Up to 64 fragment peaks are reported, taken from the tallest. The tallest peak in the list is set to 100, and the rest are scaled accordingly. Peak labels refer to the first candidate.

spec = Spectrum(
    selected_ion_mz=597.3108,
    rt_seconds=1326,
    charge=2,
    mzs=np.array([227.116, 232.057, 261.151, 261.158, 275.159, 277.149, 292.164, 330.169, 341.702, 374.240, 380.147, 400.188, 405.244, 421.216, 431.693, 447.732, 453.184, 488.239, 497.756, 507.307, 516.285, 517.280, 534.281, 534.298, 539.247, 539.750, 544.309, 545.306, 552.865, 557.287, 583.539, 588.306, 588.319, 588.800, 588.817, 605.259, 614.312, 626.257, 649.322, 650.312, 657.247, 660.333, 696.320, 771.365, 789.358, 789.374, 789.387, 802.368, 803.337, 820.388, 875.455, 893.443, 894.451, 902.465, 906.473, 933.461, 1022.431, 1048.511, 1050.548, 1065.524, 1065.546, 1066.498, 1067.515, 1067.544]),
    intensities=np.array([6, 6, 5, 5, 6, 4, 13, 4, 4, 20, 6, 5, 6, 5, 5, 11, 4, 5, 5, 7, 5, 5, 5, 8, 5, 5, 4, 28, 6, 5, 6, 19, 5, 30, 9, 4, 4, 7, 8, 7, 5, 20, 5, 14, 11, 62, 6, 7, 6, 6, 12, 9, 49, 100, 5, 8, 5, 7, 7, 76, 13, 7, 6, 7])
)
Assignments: y3 +GGK (261.158) | y4 +L (374.240) | y6 +GN (545.306) | y7 +D (660.333) | y8 +E (789.374) | y9 +I (902.465) | y10 +Y (1065.524) | b2 +KY (292.164) | b3 +I (405.244) | b4 +E (534.298) | b5 +D (649.322) | b7 +GN (820.388) | b8 +L (933.461) | y8-H2O (771.365) | y10-NH3 (1048.511) | b4-H2O (516.285) | b7-H2O (802.368) | parent-H2O²⁺ (588.306) | parent-NH3²⁺ (588.800)
Best candidate: KYIEDGNLGGK
Confidence: high
Modifications: none
Mass error: -1.5 ppm
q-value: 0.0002
Protein: K(+)-insensitive pyrophosphate-energized proton pump (hppA, A0ABY6HLR5)
Species: Candidatus Lokiarchaeum
Neutral mass: 1192.607 Da
Residues whose order the peaks leave open: G6-N7, G9-K11

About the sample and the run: The sample comes from Candidatus Lokiarchaeum ossiferum. The sample: material: formaldehyde-crosslinked cell lysate; treatment: IgG beads (control); extract: immunoprecipitation, on-bead digest. The proteins were cleaved with trypsin. Instrument used: timsTOF HT.